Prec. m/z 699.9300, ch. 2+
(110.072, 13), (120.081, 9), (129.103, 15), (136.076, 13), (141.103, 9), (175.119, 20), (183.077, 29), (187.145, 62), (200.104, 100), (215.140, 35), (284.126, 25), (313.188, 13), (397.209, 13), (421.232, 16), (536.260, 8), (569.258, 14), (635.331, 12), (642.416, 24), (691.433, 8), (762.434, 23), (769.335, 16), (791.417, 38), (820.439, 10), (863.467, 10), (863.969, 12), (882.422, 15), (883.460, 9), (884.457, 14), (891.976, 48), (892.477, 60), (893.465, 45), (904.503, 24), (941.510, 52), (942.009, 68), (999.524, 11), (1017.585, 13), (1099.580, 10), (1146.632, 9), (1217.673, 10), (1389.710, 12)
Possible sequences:
- DRSNVVIITILR	60%
- something unlisted	40%
Precursor neutral mass: 1397.845 Da
Matched peaks: 175.119 is y1 | 642.416 is y11++
Further peaks fit a co-eluting peptide: AQLPADLGDAEILGVVDHHK, 3+, precursor 700.04. Ions: 200.104 is b2 | 313.188 is b3 | 421.232 is y3 | 536.260 is y4 | 635.331 is y5 | 791.417 is y7 | 904.503 is y8 | 1017.585 is y9 | 1146.632 is y10 | 1389.710 is y13

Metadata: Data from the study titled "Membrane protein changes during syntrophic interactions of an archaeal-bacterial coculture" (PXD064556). Organisms in this study: Nitratidesulfovibrio vulgaris str. Hildenborough and Methanococcus maripaludis S2. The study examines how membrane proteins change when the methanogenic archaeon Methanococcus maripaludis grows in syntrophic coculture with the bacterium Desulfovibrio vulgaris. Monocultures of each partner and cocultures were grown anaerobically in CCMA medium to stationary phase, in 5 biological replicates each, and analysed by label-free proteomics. Recorded for this sample: material: whole cells; medium: CCMA medium, anaerobic, 37 °C; time: stationary phase. Protein digestion was performed with trypsin. MS/MS on Orbitrap Exploris 480, fragmentation by HCD.